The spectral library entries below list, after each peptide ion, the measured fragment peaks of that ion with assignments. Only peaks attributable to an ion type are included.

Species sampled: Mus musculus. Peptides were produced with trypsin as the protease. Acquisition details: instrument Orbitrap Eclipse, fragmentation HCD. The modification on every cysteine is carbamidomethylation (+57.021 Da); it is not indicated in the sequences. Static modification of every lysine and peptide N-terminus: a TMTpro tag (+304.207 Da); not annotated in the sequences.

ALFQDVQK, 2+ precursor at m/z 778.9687
* 120.081 1285 Imm-F
* 244.093 752 internal QD
* 276.134 585 internal FQ
* 305.214 4885 intact tag
* 348.257 3389 a1+
* 376.251 9999 b1+
* 391.161 976 internal FQD
* 451.320 5057 y1+
* 461.341 1467 a2+
* 489.336 5993 b2+
* 504.246 647 internal LFQD
* 562.352 1024 y2-NH3+
* 579.379 2034 y2+
* 608.409 1182 a3+
* 636.404 2849 b3+
* 678.447 2365 y3+
* 736.468 524 a4+
* 764.463 1625 b4+
* 793.474 1382 y4+
* 879.490 5862 b5+
* 921.532 1110 y5+
* 978.559 1431 b6+
* 1068.600 867 y6+
* 1106.616 687 b7+
* 1181.684 626 y7+
Conf.: 0.99